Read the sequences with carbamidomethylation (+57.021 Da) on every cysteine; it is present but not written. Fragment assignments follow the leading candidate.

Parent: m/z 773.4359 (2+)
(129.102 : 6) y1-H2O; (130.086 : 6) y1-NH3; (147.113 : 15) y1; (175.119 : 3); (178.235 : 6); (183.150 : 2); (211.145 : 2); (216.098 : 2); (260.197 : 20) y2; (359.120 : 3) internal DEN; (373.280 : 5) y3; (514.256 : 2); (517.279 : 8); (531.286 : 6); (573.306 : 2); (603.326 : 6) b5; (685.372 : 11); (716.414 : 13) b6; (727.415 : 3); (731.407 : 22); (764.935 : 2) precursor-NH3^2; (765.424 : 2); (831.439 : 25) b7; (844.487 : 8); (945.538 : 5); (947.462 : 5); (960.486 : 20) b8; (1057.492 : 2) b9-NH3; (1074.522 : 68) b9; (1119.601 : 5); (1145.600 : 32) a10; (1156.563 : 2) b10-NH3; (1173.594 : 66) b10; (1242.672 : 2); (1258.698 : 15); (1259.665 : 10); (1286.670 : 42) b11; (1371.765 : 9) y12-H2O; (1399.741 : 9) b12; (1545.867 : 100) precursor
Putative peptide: RFGELLDENVILK (prob. 0.65); RFGEILDENVILK (prob. 0.30)
The I/L forms fit the peaks equally well.
Precursor neutral mass: 1544.857 Da

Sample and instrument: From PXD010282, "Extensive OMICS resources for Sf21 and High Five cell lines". Species listed for the study: Spodoptera frugiperda and Trichoplusia ni. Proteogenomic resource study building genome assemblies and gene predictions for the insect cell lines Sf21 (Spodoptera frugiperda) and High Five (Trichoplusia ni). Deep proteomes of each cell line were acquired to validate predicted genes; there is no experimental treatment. Sample details: strain: High Five; material: cells; extract: tryptic peptides, high pH reversed-phase prefractionated; method: MaxQuant Andromeda peak list, HCD FTMS. The sample was digested using trypsin. These are deconvoluted peaks, so an ion of higher charge, the precursor included, can appear at its 1+ m/z.